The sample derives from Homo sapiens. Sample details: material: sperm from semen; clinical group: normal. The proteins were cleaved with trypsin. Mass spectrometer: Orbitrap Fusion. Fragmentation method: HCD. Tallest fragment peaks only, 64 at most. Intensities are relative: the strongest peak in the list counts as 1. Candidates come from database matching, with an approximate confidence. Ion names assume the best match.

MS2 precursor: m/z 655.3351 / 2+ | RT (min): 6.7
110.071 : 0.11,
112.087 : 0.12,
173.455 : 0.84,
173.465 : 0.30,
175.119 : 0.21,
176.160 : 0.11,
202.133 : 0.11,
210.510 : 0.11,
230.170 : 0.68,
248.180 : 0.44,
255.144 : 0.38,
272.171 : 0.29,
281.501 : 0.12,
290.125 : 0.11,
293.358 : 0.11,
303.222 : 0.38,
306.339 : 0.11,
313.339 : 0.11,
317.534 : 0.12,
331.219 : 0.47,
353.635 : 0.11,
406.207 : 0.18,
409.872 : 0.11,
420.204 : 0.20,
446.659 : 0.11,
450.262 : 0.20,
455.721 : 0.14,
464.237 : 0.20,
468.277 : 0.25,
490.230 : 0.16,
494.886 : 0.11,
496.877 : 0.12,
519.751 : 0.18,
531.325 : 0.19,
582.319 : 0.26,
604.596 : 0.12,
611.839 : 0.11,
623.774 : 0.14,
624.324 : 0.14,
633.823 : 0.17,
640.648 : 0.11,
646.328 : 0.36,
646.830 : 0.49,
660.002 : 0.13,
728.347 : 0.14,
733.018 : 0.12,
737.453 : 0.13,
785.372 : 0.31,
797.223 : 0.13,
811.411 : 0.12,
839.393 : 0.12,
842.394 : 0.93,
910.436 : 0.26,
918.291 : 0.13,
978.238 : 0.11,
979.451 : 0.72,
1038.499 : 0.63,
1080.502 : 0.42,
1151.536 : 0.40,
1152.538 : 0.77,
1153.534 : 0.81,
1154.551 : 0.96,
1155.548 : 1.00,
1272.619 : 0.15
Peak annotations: y1 +R = 175.119, y2 +P = 272.171, y6 = 728.347, y7 +G = 785.372, y8 +G = 842.394, y9 +H = 979.451, y9^2 = 490.230, b1 +[+229.1629]-T = 331.219, b2 +H = 468.277, b4 +GG = 582.319, b6 +PC[+57.0215] = 839.393, b6^2 = 420.204, b7 +A = 910.436, b7^2 = 455.721, b8 +Q = 1038.499, b8^2 = 519.751, y2-NH3 = 255.144, b2-H2O = 450.262, a1 = 303.222, a6 = 811.411, precursor-H2O^2 = 646.328, imm(H) = 110.071, imm(R-NH3) = 112.087, tag ion = 230.170, precursor-H2O^2 M+1 = 646.830
Suggested sequence: [+229.1629]-THGGPC[+57.0215]AQPR
Estimated probability: 0.99
PTMs: a TMT 6/10/11-plex tag on the N-terminus and carbamidomethylation on C6
Formula: C51[13C]4H89N18[15N]O16S
Precursor error: -0.3 ppm
Cleavages seen: 8 of 9
From protein: Stabilizer of axonemal microtubules 3 (SAXO3, A0A1B0GTJ6)
Measured neutral mass: 1308.656 Da
Order not fixed by the main ion series: P5-C6